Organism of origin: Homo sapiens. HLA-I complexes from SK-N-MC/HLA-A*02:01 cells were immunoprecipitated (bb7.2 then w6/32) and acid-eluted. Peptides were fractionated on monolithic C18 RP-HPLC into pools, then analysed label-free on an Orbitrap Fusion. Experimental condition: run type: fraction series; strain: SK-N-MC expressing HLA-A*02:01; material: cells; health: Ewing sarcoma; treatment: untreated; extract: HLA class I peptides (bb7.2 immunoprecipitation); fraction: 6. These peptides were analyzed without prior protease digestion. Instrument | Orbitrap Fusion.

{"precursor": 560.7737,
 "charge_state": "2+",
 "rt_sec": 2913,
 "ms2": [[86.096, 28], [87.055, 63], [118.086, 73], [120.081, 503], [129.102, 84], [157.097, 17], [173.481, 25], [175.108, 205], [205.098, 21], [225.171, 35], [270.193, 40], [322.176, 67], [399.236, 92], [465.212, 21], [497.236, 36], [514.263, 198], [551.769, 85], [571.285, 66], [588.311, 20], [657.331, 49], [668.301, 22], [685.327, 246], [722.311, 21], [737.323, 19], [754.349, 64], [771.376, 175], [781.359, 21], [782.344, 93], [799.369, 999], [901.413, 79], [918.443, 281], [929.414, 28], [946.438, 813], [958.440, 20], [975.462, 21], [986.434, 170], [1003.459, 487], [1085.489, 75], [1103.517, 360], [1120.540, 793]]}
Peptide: RIEDGNNFGV (confidence 99%)
Mods: none
Calculated monoisotopic mass: 1119.5309 Da
Share of listed intensity explained: 88%
Bonds covered: 8 of 9
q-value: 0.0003
Stretches of unproven order: R1-I2
Peak identities: Imm-L/I (86.096) | Imm-N (87.055) | y1 (118.086) | Imm-F (120.081) | y2-H2O (157.097) | y2 (175.108) | internal-FG (205.098) | b2 (270.193) | y3 (322.176) | b3 (399.236) | b8-NH3^2+ (465.212) | b4-NH3 (497.236) | b4 (514.263) | precursor-H2O^2+ (551.769) | b5 (571.285) | a6 (657.331) | b6-NH3 (668.301) | b6 (685.327) | y7 (722.311) | a7 (771.376) | b7-H2O (781.359) | b7-NH3 (782.344) | b7 (799.369) | a8 (918.443) | b8-NH3 (929.414) | b8 (946.438) | a9 (975.462) | b9-NH3 (986.434) | b9 (1003.459) | precursor (1120.540)